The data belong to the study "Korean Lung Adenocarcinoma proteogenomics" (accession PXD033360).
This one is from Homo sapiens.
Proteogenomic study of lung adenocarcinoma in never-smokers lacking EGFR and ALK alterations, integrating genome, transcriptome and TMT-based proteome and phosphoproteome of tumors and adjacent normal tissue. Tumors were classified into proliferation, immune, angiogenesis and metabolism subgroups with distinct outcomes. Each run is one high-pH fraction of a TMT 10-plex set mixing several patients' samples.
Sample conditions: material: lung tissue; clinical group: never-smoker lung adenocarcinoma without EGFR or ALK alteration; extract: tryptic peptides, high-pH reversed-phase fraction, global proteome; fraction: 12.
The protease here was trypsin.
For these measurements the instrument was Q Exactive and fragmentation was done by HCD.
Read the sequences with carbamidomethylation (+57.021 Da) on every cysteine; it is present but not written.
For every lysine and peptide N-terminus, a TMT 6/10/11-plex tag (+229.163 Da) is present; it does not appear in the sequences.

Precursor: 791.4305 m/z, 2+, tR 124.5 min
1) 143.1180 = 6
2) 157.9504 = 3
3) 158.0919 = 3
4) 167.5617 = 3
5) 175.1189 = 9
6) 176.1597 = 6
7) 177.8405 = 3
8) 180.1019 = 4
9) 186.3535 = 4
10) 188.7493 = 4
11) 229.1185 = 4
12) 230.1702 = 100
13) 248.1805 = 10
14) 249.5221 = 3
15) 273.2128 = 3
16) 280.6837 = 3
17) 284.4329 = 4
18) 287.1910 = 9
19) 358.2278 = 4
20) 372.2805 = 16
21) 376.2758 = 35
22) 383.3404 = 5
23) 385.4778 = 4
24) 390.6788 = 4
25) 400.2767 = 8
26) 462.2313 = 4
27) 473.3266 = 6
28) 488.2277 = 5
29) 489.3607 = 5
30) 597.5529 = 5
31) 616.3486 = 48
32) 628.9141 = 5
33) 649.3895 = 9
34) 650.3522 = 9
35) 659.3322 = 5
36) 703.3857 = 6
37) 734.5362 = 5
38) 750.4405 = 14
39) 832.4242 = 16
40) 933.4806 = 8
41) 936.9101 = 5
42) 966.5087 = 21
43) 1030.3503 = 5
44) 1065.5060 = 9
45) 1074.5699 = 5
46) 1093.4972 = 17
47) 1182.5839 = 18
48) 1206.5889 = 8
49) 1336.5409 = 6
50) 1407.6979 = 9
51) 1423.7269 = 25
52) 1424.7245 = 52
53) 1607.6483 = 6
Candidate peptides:
#1 GLTDSETCLK | firm
Modifications: only the fixed ones
Chemical formula: C61[13C]8H118N14[15N]2O23S
Mass error: -1.3 ppm
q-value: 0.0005
Protein match: Mucin-5AC (MUC5AC, P98088)
Taxon: Homo sapiens
Observed mass: 1580.846 Da
Specificity: one end was not made by the enzyme
Fragment annotation: 230.1702 -> whole tag, 287.1910 -> b1, 372.2805 -> a2, 376.2758 -> y1, 400.2767 -> b2, 473.3266 -> a3, 489.3607 -> y2, 616.3486 -> b4, 649.3895 -> y3, 703.3857 -> b5, 750.4405 -> y4, 832.4242 -> b6, 933.4806 -> b7, 966.5087 -> y6, 1065.5060 -> a8, 1093.4972 -> b8, 1182.5839 -> y8, 1206.5889 -> b9